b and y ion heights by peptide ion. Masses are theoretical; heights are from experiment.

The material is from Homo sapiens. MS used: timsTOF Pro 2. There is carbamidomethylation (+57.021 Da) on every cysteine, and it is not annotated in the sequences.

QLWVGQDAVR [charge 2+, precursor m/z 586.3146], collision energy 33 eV
527.298 (59) (b4)
588.310 (33) (y5)
645.331 (56) (y6)
712.378 (17) (b6)
744.400 (100) (y7)
827.405 (55) (b7)
898.442 (62) (b8)
930.479 (36) (y8)
997.510 (32) (b9)

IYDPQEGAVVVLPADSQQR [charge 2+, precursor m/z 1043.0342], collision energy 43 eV
392.182 (73) (b3)
518.268 (57) (y4)
746.336 (23) (b6)
801.385 (100) (y7)
803.357 (43) (b7)
874.394 (60) (b8)
914.469 (61) (y8)
973.463 (84) (b9)
1013.537 (70) (y9)
1072.531 (50) (b10)
1112.606 (70) (y10)
1282.711 (43) (y12)
1284.683 (60) (b12)

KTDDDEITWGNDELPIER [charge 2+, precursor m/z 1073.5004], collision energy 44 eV
514.298 (69) (y4)
704.273 (60) (b6)
756.425 (69) (y6)
817.357 (92) (b7)
918.405 (44) (b8)
985.495 (55) (y8)
1042.516 (85) (y9)
1104.484 (100) (b9)

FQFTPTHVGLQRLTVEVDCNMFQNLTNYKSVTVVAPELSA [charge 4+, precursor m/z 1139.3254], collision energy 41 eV
516.266 (92) (y5)
524.250 (54) (b4)
587.304 (100) (y6)
686.372 (70) (y7)
739.398 (74) (y14^2)
785.440 (53) (y8)
813.941 (65) (b14^2)
863.475 (67) (b15^2)
886.488 (57) (y9)
977.531 (26) (b17^2)

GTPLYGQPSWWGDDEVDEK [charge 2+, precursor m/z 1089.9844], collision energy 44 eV
391.182 (100) (y3)
490.251 (67) (y4)
532.277 (49) (b5)
717.357 (56) (b7)
734.320 (56) (y6)
906.369 (9) (y8)
1092.448 (36) (y9)

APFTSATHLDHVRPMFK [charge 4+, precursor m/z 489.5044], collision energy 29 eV
294.181 (82) (y2)
504.245 (50) (b5)
522.274 (34) (y4)
639.317 (40) (b12^2)
640.340 (100) (y10^2)
678.376 (75) (y5)
690.864 (24) (y11^2)
726.382 (82) (y12^2)
769.898 (59) (y13^2)
777.444 (71) (y6)
820.422 (96) (y14^2)
893.956 (15) (y15^2)
914.503 (36) (y7)
1029.530 (33) (y8)
1142.614 (51) (y9)
1279.673 (49) (y10)

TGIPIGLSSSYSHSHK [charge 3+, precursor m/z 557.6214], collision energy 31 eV
371.204 (41) (y3)
466.715 (27) (y8^2)
508.263 (29) (y4)
510.231 (28) (y9^2)
566.773 (28) (y10^2)
595.283 (47) (y11^2)
595.295 (14) (y5)
651.826 (42) (y12^2)
694.346 (30) (b14^2)
700.352 (100) (y13^2)
758.358 (18) (y6)
845.390 (13) (y7)
932.422 (27) (y8)
1019.454 (21) (y9)
1132.538 (12) (y10)
1189.560 (27) (y11)
1302.644 (6) (y12)

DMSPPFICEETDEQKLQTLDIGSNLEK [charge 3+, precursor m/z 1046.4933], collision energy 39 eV
247.075 (42) (b2)
590.314 (70) (y5)
675.281 (58) (b6)
788.365 (22) (b7)
988.531 (37) (y9)
1175.558 (100) (y20^2)

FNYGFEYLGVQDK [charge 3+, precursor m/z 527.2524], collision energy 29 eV
390.198 (51) (y3)
482.203 (83) (b4)
546.288 (100) (y5)
629.272 (54) (b5)
659.372 (90) (y6)
822.436 (33) (y7)